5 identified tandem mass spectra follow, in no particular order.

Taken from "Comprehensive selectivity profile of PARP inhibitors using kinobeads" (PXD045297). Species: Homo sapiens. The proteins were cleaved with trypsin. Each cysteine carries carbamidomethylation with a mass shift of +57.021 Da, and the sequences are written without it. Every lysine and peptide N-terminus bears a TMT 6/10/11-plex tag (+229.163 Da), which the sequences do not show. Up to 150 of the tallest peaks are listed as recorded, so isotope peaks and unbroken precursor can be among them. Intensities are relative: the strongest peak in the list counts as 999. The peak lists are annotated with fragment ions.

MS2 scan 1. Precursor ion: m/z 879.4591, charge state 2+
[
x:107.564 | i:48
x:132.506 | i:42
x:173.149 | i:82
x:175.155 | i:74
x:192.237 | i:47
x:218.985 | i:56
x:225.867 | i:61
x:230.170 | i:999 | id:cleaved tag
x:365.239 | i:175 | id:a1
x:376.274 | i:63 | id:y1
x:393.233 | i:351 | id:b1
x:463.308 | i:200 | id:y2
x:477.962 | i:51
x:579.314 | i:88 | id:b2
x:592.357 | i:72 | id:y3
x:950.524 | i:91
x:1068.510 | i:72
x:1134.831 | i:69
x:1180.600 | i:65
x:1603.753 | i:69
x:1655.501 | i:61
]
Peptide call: YWTESNGVESK
Match confidence: secure
Modified residues: only the fixed ones; Intensity explained: 69%; Bond coverage: 5 of 10; Residues the ladder does not order: T3-V8

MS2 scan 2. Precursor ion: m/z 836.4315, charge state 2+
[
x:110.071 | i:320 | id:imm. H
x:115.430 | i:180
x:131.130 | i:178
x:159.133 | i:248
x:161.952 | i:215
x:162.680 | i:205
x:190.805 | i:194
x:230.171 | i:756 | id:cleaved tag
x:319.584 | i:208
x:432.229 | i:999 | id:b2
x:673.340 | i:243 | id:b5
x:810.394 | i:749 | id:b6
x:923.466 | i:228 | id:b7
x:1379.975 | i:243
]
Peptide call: SDPSGHLTGMVGTAL
Match confidence: probable
Modified residues: only the fixed ones; Intensity explained: 66%; Bond coverage: 4 of 14; Residues the ladder does not order: S1-D2, P3-G5, T8-L15

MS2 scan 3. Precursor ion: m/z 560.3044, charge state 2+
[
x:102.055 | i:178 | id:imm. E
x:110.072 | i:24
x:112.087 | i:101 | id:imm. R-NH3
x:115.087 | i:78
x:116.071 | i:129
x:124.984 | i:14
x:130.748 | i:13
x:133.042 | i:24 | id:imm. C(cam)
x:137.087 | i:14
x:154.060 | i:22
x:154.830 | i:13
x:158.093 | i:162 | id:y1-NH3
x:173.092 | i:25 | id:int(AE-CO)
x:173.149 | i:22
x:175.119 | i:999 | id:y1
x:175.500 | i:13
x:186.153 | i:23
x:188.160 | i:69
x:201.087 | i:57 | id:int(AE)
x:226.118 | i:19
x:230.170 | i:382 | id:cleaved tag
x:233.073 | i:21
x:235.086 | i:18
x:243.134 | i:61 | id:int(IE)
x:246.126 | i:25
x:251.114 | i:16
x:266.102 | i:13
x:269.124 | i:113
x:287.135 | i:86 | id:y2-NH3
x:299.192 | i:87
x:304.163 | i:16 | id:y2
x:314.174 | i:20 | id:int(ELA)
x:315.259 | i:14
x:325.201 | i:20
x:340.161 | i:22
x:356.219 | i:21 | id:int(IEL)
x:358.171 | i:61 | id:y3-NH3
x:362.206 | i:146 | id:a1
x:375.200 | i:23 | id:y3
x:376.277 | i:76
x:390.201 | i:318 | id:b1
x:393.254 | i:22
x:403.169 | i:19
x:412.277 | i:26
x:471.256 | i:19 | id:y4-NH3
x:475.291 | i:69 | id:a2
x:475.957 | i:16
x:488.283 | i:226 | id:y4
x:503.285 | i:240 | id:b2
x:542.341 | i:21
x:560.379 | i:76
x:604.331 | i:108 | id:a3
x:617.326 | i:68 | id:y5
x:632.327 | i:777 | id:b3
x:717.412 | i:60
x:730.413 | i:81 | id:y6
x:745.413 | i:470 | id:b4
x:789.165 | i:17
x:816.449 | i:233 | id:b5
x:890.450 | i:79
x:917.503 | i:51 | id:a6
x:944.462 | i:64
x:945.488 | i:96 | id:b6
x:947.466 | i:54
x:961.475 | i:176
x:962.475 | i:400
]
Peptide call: CIELAER
Match confidence: secure
Modified residues: only the fixed ones; Intensity explained: 73%; Bond coverage: 6 of 6; Residues the ladder does not order: none

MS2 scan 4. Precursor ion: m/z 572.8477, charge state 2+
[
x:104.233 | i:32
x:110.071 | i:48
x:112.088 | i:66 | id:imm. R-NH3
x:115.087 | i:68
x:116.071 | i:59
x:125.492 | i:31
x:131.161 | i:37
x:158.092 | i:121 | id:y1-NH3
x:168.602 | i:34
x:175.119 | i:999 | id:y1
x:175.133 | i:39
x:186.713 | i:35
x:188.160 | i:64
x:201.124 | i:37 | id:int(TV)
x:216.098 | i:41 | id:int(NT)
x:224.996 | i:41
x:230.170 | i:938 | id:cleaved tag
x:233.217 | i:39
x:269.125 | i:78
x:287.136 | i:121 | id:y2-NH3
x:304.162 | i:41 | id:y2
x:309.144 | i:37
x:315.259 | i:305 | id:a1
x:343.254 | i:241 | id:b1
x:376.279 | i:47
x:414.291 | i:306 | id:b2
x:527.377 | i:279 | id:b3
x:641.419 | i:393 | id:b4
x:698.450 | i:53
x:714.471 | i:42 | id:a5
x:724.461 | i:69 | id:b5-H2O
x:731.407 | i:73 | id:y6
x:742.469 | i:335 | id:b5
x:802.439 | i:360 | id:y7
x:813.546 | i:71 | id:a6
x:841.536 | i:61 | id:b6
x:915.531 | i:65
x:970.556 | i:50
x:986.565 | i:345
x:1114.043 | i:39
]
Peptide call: IALNTVER
Match confidence: secure
Modified residues: only the fixed ones; Intensity explained: 80%; Bond coverage: 7 of 7; Residues the ladder does not order: none

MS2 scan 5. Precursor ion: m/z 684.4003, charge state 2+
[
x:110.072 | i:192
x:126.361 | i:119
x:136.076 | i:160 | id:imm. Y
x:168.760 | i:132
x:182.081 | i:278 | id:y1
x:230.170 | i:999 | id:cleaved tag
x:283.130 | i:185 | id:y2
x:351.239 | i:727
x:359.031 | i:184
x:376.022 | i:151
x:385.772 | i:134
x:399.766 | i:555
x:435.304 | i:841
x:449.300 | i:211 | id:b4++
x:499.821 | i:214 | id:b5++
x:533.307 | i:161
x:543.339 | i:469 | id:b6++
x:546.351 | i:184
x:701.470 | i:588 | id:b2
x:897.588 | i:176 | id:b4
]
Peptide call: KNPVTSTY
Match confidence: secure
Modified residues: only the fixed ones; Intensity explained: 49%; Bond coverage: 5 of 7; Residues the ladder does not order: K1-N2, P3-V4